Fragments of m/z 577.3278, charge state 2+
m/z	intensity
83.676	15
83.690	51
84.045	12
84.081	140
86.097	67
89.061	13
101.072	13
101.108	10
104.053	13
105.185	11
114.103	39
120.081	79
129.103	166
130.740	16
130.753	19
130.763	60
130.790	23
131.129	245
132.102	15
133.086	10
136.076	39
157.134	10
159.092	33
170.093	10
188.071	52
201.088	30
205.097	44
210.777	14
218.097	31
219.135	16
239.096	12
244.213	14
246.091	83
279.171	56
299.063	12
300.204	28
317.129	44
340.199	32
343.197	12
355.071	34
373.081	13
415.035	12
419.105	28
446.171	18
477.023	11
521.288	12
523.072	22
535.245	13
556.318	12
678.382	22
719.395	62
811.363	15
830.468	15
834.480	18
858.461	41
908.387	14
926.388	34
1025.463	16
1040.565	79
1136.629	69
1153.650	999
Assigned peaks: 132.10 = y(1) +L | 279.17 = y(2) +F | 678.38 = y(6) | 834.48 = y(7) +R | 719.40 = b(5) | 858.46 = b(7)-NH3 | 1153.65 = precursor | 84.08 = imm(K-NH3) | 86.10 = imm(L/I) | 101.11 = imm(K) | 120.08 = imm(F) | 136.08 = imm(Y)
Peptide matches:
#1 YRRKDGVFL (90%)
Mods: none
Elemental formula: C53H84N16O13
Calculated mass: 1152.6404 Da
Backbone bonds with an ion: 5 of 8
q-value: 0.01
Species: Homo sapiens

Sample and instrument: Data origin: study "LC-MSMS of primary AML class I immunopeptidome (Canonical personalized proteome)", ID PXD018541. Organism: Homo sapiens. About 98 million thawed leukemic blasts were snap-frozen. MHC class I peptides were immunopurified and analysed by label-free LC-MS/MS on a Q Exactive HF, mostly in two technical replicates per sample. Experimental condition: material: leukemic blasts; clinical group: acute myeloid leukemia; extract: MHC class I peptides. Measurement was carried out with no protease digestion. Recorded on Q Exactive HF.